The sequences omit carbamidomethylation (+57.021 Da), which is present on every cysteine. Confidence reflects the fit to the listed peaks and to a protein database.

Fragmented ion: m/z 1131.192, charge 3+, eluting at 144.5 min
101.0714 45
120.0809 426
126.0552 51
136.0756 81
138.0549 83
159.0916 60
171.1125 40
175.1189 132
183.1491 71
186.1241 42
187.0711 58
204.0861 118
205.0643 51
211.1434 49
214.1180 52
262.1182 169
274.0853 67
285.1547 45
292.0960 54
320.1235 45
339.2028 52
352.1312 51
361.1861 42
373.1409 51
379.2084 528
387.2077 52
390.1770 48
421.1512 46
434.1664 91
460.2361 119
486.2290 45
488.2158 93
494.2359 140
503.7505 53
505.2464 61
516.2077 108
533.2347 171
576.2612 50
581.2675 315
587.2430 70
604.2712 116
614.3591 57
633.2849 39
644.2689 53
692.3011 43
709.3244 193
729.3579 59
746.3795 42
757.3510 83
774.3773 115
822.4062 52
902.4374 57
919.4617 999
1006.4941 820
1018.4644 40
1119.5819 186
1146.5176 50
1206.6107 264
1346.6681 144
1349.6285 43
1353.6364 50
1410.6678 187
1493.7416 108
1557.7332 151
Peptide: GDFNVAGLNFQWGEEGIFGM(ox)SLSPLQSDGFR
Match probability: 99%
Formula: C152H219N39O48S
Explained intensity: 89%
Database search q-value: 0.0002
Residues whose order the peaks leave open: G1-F3, G7-L8, N9-W12, G13-I17, G29-F30
Matched peaks: [(101.0714, "imm. Q"), (120.0809, "imm. F"), (159.0916, "imm. W"), (171.1125, "VA internal"), (175.1189, "y1"), (183.1491, "PL-CO internal"), (186.1241, "NV-CO internal"), (187.0711, "GE internal"), (205.0643, "GM(ox) internal"), (211.1434, "PL internal"), (214.1180, "NV internal"), (262.1182, "FN internal"), (274.0853, "GM(ox)S-H2O internal"), (285.1547, "NVA internal"), (292.0960, "GM(ox)S internal"), (320.1235, "b3"), (339.2028, "PLQ internal"), (352.1312, "FGM(ox) internal"), (361.1861, "FNV internal"), (379.2084, "y3"), (390.1770, "NFQ internal"), (434.1664, "b4"), (460.2361, "y8²⁺"), (494.2359, "y4"), (503.7505, "y9²⁺"), (516.2077, "b5-NH3"), (533.2347, "b5"), (581.2675, "y5"), (587.2430, "b6-NH3"), (604.2712, "b6"), (644.2689, "b7-NH3"), (692.3011, "y6-NH3"), (709.3244, "y6"), (746.3795, "a8"), (757.3510, "b8-NH3"), (774.3773, "b8"), (822.4062, "y7"), (902.4374, "y8-NH3"), (919.4617, "y8"), (1006.4941, "y9"), (1018.4644, "b10-NH3"), (1119.5819, "y10"), (1146.5176, "b11-NH3"), (1206.6107, "y11"), (1346.6681, "y13-CH4SO"), (1349.6285, "b12"), (1353.6364, "y12"), (1410.6678, "y13"), (1493.7416, "y14-CH4SO"), (1557.7332, "y14")]

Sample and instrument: Source species: Aedes aegypti aegypti. Aedes aegypti females were injected with dsRNA against eggshell organizing factor 1 (EOF1) or a firefly luciferase control, then blood fed. Eggshells from mature follicles were isolated and their proteins compared by proteomics to find proteins changed by EOF1 knockdown. Protease used: trypsin. Mass spectrometer: Q Exactive Plus.